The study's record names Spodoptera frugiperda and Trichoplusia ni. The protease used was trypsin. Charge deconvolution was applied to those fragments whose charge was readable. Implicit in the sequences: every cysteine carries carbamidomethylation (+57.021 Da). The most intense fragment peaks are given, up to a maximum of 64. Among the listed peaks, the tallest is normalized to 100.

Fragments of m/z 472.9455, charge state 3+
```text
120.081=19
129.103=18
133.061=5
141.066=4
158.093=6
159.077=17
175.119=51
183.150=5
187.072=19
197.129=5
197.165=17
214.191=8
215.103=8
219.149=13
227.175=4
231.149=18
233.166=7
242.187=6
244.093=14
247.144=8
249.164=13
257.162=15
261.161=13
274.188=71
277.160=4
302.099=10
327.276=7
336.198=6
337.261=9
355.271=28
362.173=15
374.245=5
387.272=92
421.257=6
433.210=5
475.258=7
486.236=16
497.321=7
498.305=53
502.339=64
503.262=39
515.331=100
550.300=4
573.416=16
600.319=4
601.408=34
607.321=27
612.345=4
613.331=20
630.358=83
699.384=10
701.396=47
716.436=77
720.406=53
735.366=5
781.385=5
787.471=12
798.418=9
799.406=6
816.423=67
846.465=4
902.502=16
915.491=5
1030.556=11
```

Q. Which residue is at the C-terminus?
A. Residue: arginine (R).

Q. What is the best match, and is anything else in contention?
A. KIIFVDADQIVR (prob. 0.99)

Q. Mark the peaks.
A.
515.331  y4
387.272  y3
630.358  y5
716.436  b6
274.188  y2
816.423  y7
502.339  b4
498.305  y4-NH3
175.119  y1
701.396  y6
601.408  b5
355.271  b3
613.331  y5-NH3
120.081  imm F
187.072  int DA
159.077  int DA-CO
902.502  b8
573.416  a5
362.173  int FVD
257.162  y2-NH3
244.093  int DQ
261.161  int IF
219.149  int FV-CO
787.471  b7
1030.556  b9
302.099  int DAD
337.261  b3-H2O
798.418  y7-H2O
247.144  int FV
215.103  int VD
214.191  a2
475.258  int IFVD
497.321  y4-H2O
327.276  a3
233.166  int IF-CO
158.093  y1-NH3
242.187  b2
433.210  int FVDA
374.245  int IIF
915.491  y8
612.345  y5-H2O
227.175  int II

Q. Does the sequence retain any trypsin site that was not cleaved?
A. 1 in total, after K1.